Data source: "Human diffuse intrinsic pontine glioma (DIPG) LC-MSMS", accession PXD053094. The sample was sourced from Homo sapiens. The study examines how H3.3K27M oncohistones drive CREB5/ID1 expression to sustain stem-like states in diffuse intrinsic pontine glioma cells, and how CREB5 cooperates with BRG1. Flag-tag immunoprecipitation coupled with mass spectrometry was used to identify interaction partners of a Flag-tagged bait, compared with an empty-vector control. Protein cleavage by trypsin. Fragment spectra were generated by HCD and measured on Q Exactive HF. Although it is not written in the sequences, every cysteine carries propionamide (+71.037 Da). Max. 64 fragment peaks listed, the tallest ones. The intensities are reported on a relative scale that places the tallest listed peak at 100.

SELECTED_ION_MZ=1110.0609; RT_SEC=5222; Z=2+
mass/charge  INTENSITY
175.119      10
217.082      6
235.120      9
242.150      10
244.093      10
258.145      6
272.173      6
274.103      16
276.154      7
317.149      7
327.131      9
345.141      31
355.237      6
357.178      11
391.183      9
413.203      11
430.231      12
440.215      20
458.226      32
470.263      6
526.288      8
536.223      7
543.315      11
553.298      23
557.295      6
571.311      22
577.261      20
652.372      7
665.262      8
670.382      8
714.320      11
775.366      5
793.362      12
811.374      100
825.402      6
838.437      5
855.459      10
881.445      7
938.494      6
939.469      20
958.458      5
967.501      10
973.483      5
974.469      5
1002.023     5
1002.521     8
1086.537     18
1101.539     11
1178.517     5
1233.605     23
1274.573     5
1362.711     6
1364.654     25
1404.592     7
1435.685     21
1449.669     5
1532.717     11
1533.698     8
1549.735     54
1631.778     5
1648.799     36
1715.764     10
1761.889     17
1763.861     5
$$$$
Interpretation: TDGALLVNAMFFKPHWDEK (99%)
Error: +8.6 ppm
Matched intensity: 83%
Bond coverage: 16 of 18
Measured neutral mass: 2218.107 Da
Ions assigned: y2 (276.154); y3 (391.183); y4 (577.261); y5 (714.320); y6 (811.374); y7 (939.469); y8 (1086.537); y9 (1233.605); y10 (1364.654); y11 (1435.685); y12 (1549.735); y12²⁺ (775.366); y13 (1648.799); y14 (1761.889); y14²⁺ (881.445); y17²⁺ (1002.023); b2 (217.082); b3 (274.103); b4 (345.141); b5 (458.226); b6 (571.311); b7 (670.382); b9 (855.459); y2-H2O (258.145); y6-H2O (793.362); y12-NH3 (1532.717); y13-NH3 (1631.778); b4-H2O (327.131); b5-H2O (440.215); b6-H2O (553.298); b7-H2O (652.372); b9-NH3 (838.437); a4 (317.149); a5 (430.231); a6 (543.315); prec-NH3²⁺ (1101.539); internal PH (235.120); internal GAL (242.150); internal DGA (244.093); internal GALL (355.237); internal DGAL (357.178); internal PHWD (536.223); y17²⁺ M+1 (1002.521)